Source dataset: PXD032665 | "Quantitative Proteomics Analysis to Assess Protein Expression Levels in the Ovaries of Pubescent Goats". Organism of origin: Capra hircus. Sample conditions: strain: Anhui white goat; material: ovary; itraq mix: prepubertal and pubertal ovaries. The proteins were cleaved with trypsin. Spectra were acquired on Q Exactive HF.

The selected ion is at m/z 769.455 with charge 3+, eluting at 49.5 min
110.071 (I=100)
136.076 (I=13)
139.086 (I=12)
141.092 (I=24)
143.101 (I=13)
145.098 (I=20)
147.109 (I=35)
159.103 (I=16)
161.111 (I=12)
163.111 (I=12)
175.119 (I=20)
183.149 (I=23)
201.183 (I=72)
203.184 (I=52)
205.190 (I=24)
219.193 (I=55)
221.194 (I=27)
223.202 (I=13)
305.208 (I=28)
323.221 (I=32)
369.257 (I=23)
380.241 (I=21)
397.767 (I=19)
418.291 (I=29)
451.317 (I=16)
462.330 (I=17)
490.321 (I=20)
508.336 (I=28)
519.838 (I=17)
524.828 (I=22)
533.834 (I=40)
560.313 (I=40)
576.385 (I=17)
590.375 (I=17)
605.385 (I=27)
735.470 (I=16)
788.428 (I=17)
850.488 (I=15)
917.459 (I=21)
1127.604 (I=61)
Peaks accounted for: 175.119: y1; 560.313: y5; 788.428: y7; 917.459: y8; 1127.604: y10; 418.291: b1; 490.321: b3^2; 533.834: b4^2; 590.375: b5^2; 524.828: b4-H2O^2
Peptide call: [+304.2054]-IK[+304.2054]ESLPIEIDQLSGR (confident)
PTMs: an iTRAQ 8-plex tag on the N-terminus and an iTRAQ 8-plex tag on K2
Molecular formula: C88[13C]14H176N26[15N]2O31
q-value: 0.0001
Precursor neutral mass: 2305.343 Da
Order taken from the database: K2-E3, P6-I7, I9-D10, Q11-G14